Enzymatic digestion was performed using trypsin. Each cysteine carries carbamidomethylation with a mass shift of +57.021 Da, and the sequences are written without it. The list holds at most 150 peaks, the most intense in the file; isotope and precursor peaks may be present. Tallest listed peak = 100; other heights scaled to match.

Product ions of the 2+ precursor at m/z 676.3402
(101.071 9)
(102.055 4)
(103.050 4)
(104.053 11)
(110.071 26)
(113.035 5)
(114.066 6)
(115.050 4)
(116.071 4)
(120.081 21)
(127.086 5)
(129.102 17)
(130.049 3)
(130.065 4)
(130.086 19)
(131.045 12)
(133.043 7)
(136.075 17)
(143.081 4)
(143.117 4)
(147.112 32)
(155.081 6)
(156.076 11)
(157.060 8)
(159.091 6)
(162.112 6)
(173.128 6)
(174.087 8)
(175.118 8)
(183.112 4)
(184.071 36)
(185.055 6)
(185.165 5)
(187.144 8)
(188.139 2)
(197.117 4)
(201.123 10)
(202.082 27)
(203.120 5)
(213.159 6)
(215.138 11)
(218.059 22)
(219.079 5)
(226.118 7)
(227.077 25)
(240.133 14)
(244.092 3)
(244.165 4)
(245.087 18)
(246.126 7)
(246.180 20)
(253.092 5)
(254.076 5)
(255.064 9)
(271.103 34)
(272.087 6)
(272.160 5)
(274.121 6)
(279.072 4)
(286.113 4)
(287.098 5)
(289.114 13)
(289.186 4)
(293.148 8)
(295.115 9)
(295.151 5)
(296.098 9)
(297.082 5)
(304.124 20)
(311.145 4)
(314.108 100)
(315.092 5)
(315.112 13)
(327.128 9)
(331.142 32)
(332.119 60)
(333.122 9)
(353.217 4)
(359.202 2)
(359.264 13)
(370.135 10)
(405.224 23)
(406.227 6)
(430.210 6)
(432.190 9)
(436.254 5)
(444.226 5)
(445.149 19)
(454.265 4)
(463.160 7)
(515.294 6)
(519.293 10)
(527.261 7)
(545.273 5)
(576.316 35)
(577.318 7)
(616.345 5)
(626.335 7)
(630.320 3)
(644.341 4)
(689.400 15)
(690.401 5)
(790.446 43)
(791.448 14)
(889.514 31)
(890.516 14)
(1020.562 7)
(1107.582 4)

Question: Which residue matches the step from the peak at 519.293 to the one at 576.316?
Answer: Here the gap is 57.023, a match for glycine (G) with its residue mass of 57.021.

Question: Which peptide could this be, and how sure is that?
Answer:
1) [Carbamyl]-SNSMVTLGCLVK - 90%

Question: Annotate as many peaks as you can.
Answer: 103.05 a1, 104.05 M immonium, 129.10 y1-H2O, 130.09 y1-NH3, 131.05 b1, 133.04 C(cam) immonium, 147.11 y1, 173.13 VT-CO internal, 174.09 NS-CO internal, 183.11 VT-H2O internal, 184.07 NS-H2O internal, 185.17 LV-CO internal, 187.14 TL-CO internal, 201.12 VT internal, 202.08 NS internal, 213.16 LV internal, 215.14 TL internal, 218.06 GC internal, 219.08 SM internal, 227.08 b2-H2O, 245.09 b2, 246.13 CL-CO internal, 246.18 y2, 272.16 TLG internal, 274.12 CL internal, 304.12 a3, 314.11 b3-H2O, 315.09 b3-NH3, 315.11 NSM-H2O internal, 331.14 LGC internal, 332.12 b3, 333.12 NSM internal, 359.26 y3, 430.21 GCLV internal, 432.19 NSMV internal, 436.25 y8-H2O^2, 444.23 LGCL internal, 445.15 b4-H2O, 463.16 b4, 519.29 y4, 576.32 y5, 577.32 y5+i, 689.40 y6, 690.40 y6+i, 790.45 y7, 791.45 y7+i, 889.51 y8, 890.52 y8+i, 1020.56 y9, 1107.58 y10

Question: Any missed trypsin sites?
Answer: No.

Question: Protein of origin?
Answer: Ig gamma-2A chain C region (Igg-2a, P20760), residues 19 to 30 (shared; other genes: 4).